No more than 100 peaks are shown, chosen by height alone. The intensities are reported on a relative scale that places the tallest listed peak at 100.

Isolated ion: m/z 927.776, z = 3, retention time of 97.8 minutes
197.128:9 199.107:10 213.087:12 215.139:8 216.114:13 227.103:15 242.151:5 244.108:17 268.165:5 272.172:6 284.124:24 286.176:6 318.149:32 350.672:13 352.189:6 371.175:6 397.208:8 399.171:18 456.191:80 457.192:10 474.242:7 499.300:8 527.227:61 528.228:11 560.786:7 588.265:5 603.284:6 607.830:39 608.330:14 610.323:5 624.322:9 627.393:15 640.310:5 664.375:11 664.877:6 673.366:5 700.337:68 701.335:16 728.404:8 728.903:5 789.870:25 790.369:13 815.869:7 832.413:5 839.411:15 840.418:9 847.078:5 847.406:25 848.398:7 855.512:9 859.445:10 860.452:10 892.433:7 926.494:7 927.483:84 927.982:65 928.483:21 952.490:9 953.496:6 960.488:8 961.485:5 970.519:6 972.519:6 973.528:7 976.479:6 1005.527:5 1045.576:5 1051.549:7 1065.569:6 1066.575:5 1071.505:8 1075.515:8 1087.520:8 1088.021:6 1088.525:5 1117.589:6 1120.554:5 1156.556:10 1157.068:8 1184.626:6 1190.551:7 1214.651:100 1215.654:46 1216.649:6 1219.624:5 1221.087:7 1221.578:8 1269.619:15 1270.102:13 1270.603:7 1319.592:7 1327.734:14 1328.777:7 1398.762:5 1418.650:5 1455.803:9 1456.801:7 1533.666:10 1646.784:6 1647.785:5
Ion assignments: 474.242 y4 | 603.284 y5 +E | 700.337 y6 +P | 350.672 y6²⁺ | 847.406 y7 +F | 960.488 y8 +L | 1075.515 y9 +D | 1190.551 y10 +D | 1319.592 y11 +E | 1418.650 y12 +V | 1533.666 y13 +D | 1646.784 y14 +L | 892.433 y15²⁺ +H | 1071.505 y19²⁺ | 1156.556 y21²⁺ +GL | 1221.087 y22²⁺ +E | 1269.619 y23²⁺ +P | 244.108 b2 +GW | 527.227 b5 +PEG | 640.310 b6 +L | 216.114 a2 | 284.124 internal PEG | 397.208 internal PEGL | 528.228 b5 isotope | 701.335 y6 isotope | 961.485 y8 isotope | 1157.068 y21²⁺ isotope | 1647.785 y14 isotope
Sequences that fit:
1. GWPEGLSGTLHLDVEDDLFPENQGR	very high, 99%
Chemical formula: C122H181N33O42 | Cleavages seen: 17 of 24 | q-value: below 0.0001 | Protein match: Acetyltransferase, GNAT family (MXAN_5851, Q1D035) | Location: 307-331 | Protein's organism: Myxococcus xanthus

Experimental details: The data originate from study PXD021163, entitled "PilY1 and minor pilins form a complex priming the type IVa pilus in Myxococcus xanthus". In terms of species, the sample is from Myxococcus xanthus DK 1622. The sample: strain: DK1622 derivative. The digestion used trypsin. The experiment used Q Exactive as its mass spectrometer.